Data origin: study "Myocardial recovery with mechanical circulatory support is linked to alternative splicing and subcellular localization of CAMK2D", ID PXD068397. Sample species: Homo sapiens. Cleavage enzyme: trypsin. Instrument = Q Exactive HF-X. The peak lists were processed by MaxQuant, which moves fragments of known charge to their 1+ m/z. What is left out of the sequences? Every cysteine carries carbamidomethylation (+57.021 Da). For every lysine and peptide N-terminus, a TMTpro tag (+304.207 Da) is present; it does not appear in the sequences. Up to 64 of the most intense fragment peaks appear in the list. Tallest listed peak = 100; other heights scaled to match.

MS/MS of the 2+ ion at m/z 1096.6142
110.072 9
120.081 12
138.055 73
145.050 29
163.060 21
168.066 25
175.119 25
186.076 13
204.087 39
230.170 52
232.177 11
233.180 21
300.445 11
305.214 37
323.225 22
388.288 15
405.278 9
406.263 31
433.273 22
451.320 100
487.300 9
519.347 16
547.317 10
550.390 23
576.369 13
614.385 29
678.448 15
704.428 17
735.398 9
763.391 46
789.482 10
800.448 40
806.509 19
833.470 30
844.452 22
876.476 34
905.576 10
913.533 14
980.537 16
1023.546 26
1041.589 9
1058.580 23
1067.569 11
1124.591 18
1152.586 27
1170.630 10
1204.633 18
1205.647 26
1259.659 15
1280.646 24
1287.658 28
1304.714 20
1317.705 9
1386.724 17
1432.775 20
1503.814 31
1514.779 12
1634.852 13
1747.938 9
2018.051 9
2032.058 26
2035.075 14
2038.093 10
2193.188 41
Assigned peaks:
- 451.320: y1
- 550.390: y2
- 678.448: y3
- 806.509: y4
- 905.576: y5
- 406.263: b1
- 519.347: b2
- 576.369: b3
- 704.428: b4
- 833.470: b5
- 980.537: b6
- 1067.569: b7
- 1124.591: b8
- 1287.658: b9
- 1386.724: b10
- 1514.779: b11
- 789.482: y4-NH3
- 1259.659: a9
- 120.081: F immonium
- 305.214: tag ion
Proposed peptide: TLGQEFSGYVQQVK - high
Modifications: only the fixed ones
Monoisotopic mass: 2191.2134 Da
Precursor error: +0.2 ppm
Protein: Fumarate hydratase, mitochondrial (FH, P07954)
Protein positions: 243-256
Species: Homo sapiens
Peptide ends: one end was not made by the enzyme